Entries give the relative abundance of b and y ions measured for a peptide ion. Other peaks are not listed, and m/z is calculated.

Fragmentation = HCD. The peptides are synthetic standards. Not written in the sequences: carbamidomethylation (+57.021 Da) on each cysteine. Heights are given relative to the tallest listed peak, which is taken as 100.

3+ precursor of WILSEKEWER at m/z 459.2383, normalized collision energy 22
[
175.12 = 2.0 = y1,
300.17 = 11.0 = b2,
374.19 = 1.0 = y5(2+),
438.71 = 2.0 = y6(2+),
482.23 = 16.0 = y7(2+),
490.24 = 3.0 = y3,
538.77 = 100.0 = y8(2+),
595.31 = 29.0 = y9(2+),
619.28 = 3.0 = y4,
963.45 = 1.0 = y7
]

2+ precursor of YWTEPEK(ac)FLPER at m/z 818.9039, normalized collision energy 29
[
175.12 = 4.0 = y1,
350.15 = 41.0 = b2,
401.21 = 33.0 = y3,
451.20 = 12.0 = b3,
514.30 = 9.0 = y4,
529.29 = 33.0 = y8(2+),
580.24 = 3.0 = b4,
661.37 = 10.0 = y5,
737.37 = 2.0 = y11(2+),
831.47 = 7.0 = y6,
960.51 = 4.0 = y7,
1057.57 = 100.0 = y8,
1186.61 = 19.0 = y9,
1287.66 = 54.0 = y10
]

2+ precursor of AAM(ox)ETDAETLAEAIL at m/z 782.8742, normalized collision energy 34
[
132.10 = 23.7 = y1,
143.08 = 11.9 = b2,
245.19 = 57.6 = y2,
290.12 = 20.3 = b3,
419.16 = 18.6 = b4,
520.21 = 23.7 = b5,
635.23 = 27.1 = b6,
706.27 = 30.5 = b7,
835.31 = 45.8 = b8,
936.36 = 100.0 = b9,
1049.45 = 30.5 = b10,
1120.48 = 13.6 = b11
]

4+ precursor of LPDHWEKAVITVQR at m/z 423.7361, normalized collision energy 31
[
175.12 = 15.0 = y1,
201.63 = 3.0 = y3(2+),
211.14 = 2.0 = b2,
252.15 = 4.0 = y4(2+),
303.18 = 49.0 = y2,
308.69 = 2.0 = y5(2+),
326.17 = 1.0 = b3,
402.25 = 57.0 = y3,
453.73 = 4.0 = b7(2+),
456.26 = 8.0 = y11(3+),
457.79 = 3.0 = y8(2+),
463.23 = 2.0 = b4,
489.25 = 11.0 = b8(2+),
494.60 = 2.0 = y12(3+),
503.29 = 100.0 = y4,
526.95 = 15.0 = y13(3+),
538.78 = 12.0 = b9(2+),
615.35 = 5.0 = y10(2+),
616.38 = 46.0 = y5,
683.88 = 5.0 = y11(2+),
715.45 = 15.0 = y6,
741.40 = 3.0 = y12(2+),
778.35 = 4.0 = b6,
786.48 = 12.0 = y7,
906.45 = 3.0 = b7,
914.58 = 2.0 = y8,
977.48 = 2.0 = b8,
1076.55 = 2.0 = b9
]

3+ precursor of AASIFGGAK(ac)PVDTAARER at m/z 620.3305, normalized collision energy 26
[
143.08 = 3.0 = b2,
230.11 = 7.0 = b3,
343.20 = 3.0 = b4,
490.27 = 1.0 = b5,
507.77 = 4.0 = y9(2+),
592.82 = 3.0 = y10(2+),
628.34 = 3.0 = y11(2+),
656.85 = 14.0 = y12(2+),
685.36 = 69.0 = y13(2+),
703.38 = 3.0 = y6,
758.90 = 100.0 = y14(2+),
815.44 = 8.0 = y15(2+),
858.96 = 14.0 = y16(2+)
]

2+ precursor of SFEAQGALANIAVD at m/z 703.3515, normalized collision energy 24
[
134.04 = 11.0 = y1,
233.11 = 100.0 = y2,
235.11 = 25.0 = b2,
304.15 = 23.0 = y3,
364.15 = 22.0 = b3,
417.23 = 9.0 = y4,
435.19 = 25.0 = b4,
531.28 = 14.0 = y5,
563.25 = 28.0 = b5,
602.31 = 16.0 = y6,
691.30 = 32.0 = b7,
715.40 = 22.0 = y7,
804.39 = 25.0 = b8,
875.43 = 22.0 = b9,
989.47 = 60.0 = b10,
1042.55 = 8.0 = y11,
1102.55 = 41.0 = b11,
1173.59 = 60.0 = b12
]

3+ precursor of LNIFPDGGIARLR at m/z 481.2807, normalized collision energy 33
[
175.12 = 5.0 = y1,
228.13 = 43.0 = b2,
341.22 = 5.0 = b3,
371.74 = 58.0 = y7(2+),
429.25 = 7.0 = y8(2+),
477.78 = 100.0 = y9(2+),
515.34 = 1.0 = y4,
551.31 = 60.0 = y10(2+),
607.85 = 33.0 = y11(2+),
664.88 = 19.0 = y12(2+),
742.47 = 3.0 = y7,
857.50 = 2.0 = y8,
954.55 = 4.0 = y9
]